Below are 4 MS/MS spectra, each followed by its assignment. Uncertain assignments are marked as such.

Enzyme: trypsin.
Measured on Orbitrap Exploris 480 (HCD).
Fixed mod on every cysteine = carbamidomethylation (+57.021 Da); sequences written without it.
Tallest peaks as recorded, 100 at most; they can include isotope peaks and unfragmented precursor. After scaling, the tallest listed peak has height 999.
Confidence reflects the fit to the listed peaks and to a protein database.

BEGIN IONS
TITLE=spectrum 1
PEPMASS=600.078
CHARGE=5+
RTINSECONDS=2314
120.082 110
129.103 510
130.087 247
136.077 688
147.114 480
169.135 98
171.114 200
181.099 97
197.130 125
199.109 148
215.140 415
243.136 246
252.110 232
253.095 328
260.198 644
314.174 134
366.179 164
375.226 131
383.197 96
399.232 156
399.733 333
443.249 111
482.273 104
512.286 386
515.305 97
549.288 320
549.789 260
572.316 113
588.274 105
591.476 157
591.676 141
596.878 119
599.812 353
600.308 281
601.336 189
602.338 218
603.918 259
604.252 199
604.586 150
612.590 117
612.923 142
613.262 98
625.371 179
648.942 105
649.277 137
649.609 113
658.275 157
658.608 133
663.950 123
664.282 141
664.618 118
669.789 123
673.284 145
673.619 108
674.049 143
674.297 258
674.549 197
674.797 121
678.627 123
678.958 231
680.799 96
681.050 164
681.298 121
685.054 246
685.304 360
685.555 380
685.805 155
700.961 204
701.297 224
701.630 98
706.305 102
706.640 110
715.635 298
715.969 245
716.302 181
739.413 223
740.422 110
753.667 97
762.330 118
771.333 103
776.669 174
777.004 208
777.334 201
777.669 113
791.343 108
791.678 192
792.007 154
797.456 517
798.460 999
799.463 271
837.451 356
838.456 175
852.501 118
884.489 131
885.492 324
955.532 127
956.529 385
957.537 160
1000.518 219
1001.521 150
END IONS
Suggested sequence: HNTYLQECTGQREPTYQLNIHDIK, carrying a calcium ion in place of two protons (+37.947 Da) at an undetermined site
Reliability: probable, 90%
Observed mass: 2995.354 Da
Annotated peaks: 129.103 (y1-H2O) | 130.087 (y1-NH3) | 136.077 (imm(Y)) | 147.114 (y1) | 252.110 (b2) | 260.198 (y2) | 366.179 (int. IHD) | 375.226 (y3) | 482.273 (y8-NH3++) | 512.286 (y4) | 572.316 (y9++) | 625.371 (y5) | 715.635 (b17+++) | 715.969 (b17+++ iso1) | 716.302 (b17+++ iso2) | 739.413 (y6) | 740.422 (y6 iso1) | 791.343 (b19+++) | 791.678 (b19+++ iso1) | 792.007 (b19+++ iso2) | 852.501 (y7)

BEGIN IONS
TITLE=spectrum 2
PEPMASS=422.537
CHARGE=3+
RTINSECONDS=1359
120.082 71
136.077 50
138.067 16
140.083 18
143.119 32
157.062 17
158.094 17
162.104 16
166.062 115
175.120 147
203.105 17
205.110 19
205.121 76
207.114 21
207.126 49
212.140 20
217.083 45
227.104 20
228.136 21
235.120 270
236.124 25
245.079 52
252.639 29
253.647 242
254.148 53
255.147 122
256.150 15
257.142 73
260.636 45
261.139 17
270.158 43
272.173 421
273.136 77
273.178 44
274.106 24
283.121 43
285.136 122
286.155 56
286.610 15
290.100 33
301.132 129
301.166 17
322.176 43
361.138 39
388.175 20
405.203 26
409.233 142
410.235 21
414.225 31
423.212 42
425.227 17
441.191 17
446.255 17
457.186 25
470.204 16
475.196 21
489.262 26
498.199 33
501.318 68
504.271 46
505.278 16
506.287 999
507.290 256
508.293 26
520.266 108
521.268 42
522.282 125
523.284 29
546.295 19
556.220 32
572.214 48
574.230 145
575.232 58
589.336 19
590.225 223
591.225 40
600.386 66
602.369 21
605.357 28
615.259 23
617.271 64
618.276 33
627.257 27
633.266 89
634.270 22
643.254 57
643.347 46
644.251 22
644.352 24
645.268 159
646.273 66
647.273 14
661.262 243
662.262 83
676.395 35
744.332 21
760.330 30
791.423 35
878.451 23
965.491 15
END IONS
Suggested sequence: H[Oxidation]FSSDAVPHPR
Reliability: favoured, 70%
Next best: something else (outside chance, 30%)
Observed mass: 1264.589 Da
Annotated peaks: 120.082 (imm(F)) | 158.094 (y1-NH3) | 175.120 (y1) | 205.121 (y3++) | 207.126 (int. PH-CO) | 235.120 (int. PH) | 236.124 (int. PH iso1) | 253.647 (y4++) | 254.148 (y4++ iso1) | 255.147 (y2-NH3) | 256.150 (y2-NH3 iso1) | 272.173 (y2) | 273.136 (a2) | 273.178 (y2 iso1) | 274.106 (int. SDA) | 283.121 (b2-H2O) | 286.610 (b5-H2O++) | 290.100 (int. SSD) | 301.132 (b2) | 361.138 (int. SSDA) | 409.233 (y3) | 410.235 (y3 iso1) | 457.186 (b4-H2O) | 475.196 (b4) | 489.262 (y4-NH3) | 506.287 (y4) | 507.290 (y4 iso1) | 508.293 (y4 iso2) | 572.214 (b5-H2O) | 590.225 (b5) | 591.225 (b5 iso1) | 605.357 (y5) | 633.266 (a6) | 634.270 (a6 iso1) | 643.254 (b6-H2O) | 661.262 (b6) | 662.262 (b6 iso1) | 676.395 (y6) | 760.330 (b7) | 791.423 (y7) | 878.451 (y8) | 965.491 (y9)

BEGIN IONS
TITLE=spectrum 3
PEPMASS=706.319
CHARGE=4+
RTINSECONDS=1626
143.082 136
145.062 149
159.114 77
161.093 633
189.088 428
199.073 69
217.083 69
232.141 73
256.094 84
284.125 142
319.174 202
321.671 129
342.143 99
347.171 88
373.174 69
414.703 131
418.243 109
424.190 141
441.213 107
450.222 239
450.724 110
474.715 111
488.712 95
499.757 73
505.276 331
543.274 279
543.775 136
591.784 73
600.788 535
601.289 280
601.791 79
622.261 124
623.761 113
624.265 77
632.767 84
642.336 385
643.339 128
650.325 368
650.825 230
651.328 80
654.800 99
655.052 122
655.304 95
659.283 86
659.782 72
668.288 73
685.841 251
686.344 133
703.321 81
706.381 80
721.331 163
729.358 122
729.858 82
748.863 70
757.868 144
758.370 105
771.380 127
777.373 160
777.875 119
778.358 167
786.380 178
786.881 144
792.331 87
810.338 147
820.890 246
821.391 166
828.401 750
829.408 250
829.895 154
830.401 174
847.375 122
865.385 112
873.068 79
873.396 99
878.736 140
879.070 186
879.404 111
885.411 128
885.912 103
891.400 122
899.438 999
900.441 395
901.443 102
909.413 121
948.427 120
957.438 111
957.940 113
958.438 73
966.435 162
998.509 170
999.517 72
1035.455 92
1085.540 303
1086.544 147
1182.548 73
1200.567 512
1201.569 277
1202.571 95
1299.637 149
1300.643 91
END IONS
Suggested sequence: unknown
Observed mass: 2821.247 Da

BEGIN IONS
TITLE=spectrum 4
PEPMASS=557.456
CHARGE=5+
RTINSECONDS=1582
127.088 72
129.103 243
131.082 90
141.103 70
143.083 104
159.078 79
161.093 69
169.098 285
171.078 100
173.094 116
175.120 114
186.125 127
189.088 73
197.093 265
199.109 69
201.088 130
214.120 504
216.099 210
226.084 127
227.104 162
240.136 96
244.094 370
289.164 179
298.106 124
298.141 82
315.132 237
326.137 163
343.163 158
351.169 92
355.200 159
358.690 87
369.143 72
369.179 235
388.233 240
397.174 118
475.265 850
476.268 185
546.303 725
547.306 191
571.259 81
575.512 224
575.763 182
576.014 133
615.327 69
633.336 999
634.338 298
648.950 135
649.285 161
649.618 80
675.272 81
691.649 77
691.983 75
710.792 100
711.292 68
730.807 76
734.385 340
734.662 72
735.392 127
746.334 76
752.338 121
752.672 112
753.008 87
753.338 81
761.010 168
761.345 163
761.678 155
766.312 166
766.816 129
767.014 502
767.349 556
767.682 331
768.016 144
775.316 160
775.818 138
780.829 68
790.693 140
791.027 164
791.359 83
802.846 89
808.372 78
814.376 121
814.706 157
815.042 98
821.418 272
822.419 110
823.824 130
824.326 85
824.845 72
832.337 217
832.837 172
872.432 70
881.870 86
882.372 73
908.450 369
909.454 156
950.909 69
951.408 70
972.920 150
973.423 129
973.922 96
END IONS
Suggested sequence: VNEAAPEKPQDDSGTAGGISSTSASVNR with a potassium ion in place of a proton (+37.956 Da) (unlocalised)
Reliability: probable, 90%
Observed mass: 2782.244 Da
Annotated peaks: 131.082 (int. GT-CO) | 141.103 (int. AP-CO) | 143.083 (int. AA) | 159.078 (int. GT) | 161.093 (int. ST-CO) | 169.098 (int. AP) | 171.078 (int. ST-H2O) | 173.094 (int. TA) | 175.120 (y1) | 186.125 (a2) | 189.088 (int. ST) | 197.093 (b2-NH3) | 199.109 (int. PE-CO) | 201.088 (int. EA) | 214.120 (b2) | 216.099 (int. NE-CO) | 226.084 (int. NE-H2O) | 227.104 (int. PE) | 240.136 (int. AAP) | 244.094 (int. NE) | 289.164 (y2) | 298.141 (int. APE) | 315.132 (int. NEA) | 326.137 (b3-NH3) | 343.163 (b3) | 355.200 (int. PEK) | 358.690 (y7-H2O++) | 369.179 (int. EAAP) | 388.233 (y3) | 397.174 (b4-NH3) | 475.265 (y4) | 476.268 (y4 iso1) | 546.303 (y5) | 547.306 (y5 iso1) | 615.327 (y6-H2O) | 633.336 (y6) | 634.338 (y6 iso1) | 691.649 (y21+++) | 691.983 (y21+++ iso1) | 734.385 (y7) | 734.662 (y22+++) | 735.392 (y7 iso1) | 767.014 (y23+++) | 767.349 (y23+++ iso1) | 767.682 (y23+++ iso2) | 768.016 (y23+++ iso3) | 780.829 (b15-NH3++) | 790.693 (y24+++) | 791.027 (y24+++ iso1) | 791.359 (y24+++ iso2) | 802.846 (y17++) | 814.376 (y25+++) | 814.706 (y25+++ iso1) | 815.042 (y25+++ iso2) | 821.418 (y8) | 822.419 (y8 iso1) | 824.845 (b16++) | 881.870 (b18++) | 882.372 (b18++ iso1) | 908.450 (y9) | 909.454 (y9 iso1) | 972.920 (y20++) | 973.423 (y20++ iso1) | 973.922 (y20++ iso2)